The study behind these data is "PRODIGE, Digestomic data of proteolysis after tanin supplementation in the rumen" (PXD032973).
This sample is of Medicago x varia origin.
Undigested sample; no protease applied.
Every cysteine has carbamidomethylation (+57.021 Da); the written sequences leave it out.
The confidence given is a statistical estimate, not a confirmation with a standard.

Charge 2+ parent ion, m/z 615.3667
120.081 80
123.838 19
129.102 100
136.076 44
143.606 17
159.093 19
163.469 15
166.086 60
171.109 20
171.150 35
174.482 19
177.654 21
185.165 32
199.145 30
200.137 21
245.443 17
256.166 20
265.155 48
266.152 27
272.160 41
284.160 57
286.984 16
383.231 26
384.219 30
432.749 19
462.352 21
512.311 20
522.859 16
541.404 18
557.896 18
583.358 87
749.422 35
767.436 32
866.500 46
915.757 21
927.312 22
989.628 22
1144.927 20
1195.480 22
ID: AKQVGVPSVVVF
Probability: 99%
Modifications: none | Molecular formula: C58H96N14O15 | Share of listed intensity explained: 42% | Bonds covered: 6 of 11 | Protein match: Elongation factor Tu (11412641, G7J486) | Location: 203-214 | Order taken from the database: A1-K2, Q3-V6, P7-S8
Explained peaks: 120.081 imm(F), 166.086 y1, 200.137 b2, 256.166 internal VGV, 265.155 y2, 284.160 internal VPS, 384.219 b8++, 583.358 b6, 749.422 b8-H2O, 767.436 b8, 866.500 b9